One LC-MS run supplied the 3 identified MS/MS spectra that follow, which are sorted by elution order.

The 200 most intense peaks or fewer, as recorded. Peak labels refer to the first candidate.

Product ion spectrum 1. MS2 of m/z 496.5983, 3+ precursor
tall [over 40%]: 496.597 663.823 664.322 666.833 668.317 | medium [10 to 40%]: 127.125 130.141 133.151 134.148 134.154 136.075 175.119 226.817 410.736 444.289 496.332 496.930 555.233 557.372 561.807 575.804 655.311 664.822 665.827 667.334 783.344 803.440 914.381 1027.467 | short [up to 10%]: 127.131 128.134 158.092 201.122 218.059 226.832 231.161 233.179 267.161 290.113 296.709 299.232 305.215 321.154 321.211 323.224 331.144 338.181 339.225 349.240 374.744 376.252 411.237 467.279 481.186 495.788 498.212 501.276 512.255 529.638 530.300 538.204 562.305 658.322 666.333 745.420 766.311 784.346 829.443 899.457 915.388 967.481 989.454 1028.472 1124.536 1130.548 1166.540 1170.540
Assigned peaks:
mz,ion
127.125,reporter ion
127.131,reporter ion
128.134,reporter ion
130.141,reporter ion
133.151,reporter ion
134.148,reporter ion
134.154,reporter ion
136.075,imm. Y
158.092,y1-17
175.119,y1
218.059,internal GC[Carbamidomethyl]
231.161,b1(2+)
305.215,tag ion
321.154,y2-17
331.144,internal LGC[Carbamidomethyl]
338.181,y2
410.736,b4(2+)
411.237,b4(2+) 13C
467.279,b5(2+)
481.186,y3-17
496.597,prec(3+)
496.930,prec(3+) 13C
498.212,y3
538.204,y4-17
555.233,y4
557.372,b2-17
575.804,b7(2+)
668.317,y5
766.311,y6-17
783.344,y6
784.346,y6 13C
803.440,b4-17
914.381,y7
915.388,y7 13C
1027.467,y8
1028.472,y8 13C
Possible identities:
1) [TMTpro]-RLMDLGC[Carbamidomethyl]YR (0.99)
Mods: a TMTpro tag on the N-terminus and carbamidomethylation on C7; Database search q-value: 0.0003; Measured neutral mass: 1486.773 Da

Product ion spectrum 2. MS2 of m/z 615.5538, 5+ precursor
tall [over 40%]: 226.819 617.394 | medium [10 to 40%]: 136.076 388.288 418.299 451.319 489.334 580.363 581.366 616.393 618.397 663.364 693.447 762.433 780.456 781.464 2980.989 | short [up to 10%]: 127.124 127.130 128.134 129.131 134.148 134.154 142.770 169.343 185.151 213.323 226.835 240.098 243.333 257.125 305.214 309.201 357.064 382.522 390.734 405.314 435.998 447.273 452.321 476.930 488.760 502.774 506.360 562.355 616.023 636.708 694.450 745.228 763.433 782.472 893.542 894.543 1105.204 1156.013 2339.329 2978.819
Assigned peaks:
mz,ion
127.124,reporter ion
127.130,reporter ion
128.134,reporter ion
129.131,reporter ion
134.148,reporter ion
134.154,reporter ion
136.076,imm. Y
257.125,internal QQ
305.214,tag ion
418.299,b1
451.319,y1
452.321,y1 13C
489.334,b2
562.355,y2-18
580.363,y2
581.366,y2 13C
617.394,b3
618.397,b3 13C
663.364,internal DDK[TMTpro]
693.447,y3
694.450,y3 13C
762.433,internal VDDK[TMTpro]
763.433,internal VDDK[TMTpro] 13C
780.456,b4
781.464,b4 13C
782.472,b4 13C2
893.542,b5
894.543,b5 13C
Possible identities:
1) [TMTpro]-LAQYIQQVDDK[TMTpro]VNQELEK[TMTpro] (0.90)
Mods: a TMTpro tag on the N-terminus, a TMTpro tag on K11 and a TMTpro tag on K18; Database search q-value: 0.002; Measured neutral mass: 3072.733 Da

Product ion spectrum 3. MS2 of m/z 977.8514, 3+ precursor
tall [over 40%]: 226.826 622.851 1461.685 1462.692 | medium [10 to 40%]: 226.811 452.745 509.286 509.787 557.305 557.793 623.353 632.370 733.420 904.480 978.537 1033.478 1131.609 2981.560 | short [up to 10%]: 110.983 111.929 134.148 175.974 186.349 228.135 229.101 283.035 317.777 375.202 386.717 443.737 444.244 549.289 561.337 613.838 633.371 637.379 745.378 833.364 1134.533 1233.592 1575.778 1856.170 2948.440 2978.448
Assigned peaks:
mz,ion
134.148,reporter ion
375.202,y3
561.337,b3
632.370,b4
633.371,b4 13C
733.420,b5
833.364,y7
904.480,b7
1033.478,y9
1131.609,b9
1134.533,y10
1233.592,y11
1461.685,y13
1462.692,y13 13C
Possible identities:
1) [TMTpro]-ANAATGNLNILLPMVTSLDEVDEAR (0.90)
Mods: a TMTpro tag on the N-terminus; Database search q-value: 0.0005; Measured neutral mass: 2930.532 Da

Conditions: Proteolysis: trypsin. The mass spectrometer was Orbitrap Fusion Lumos.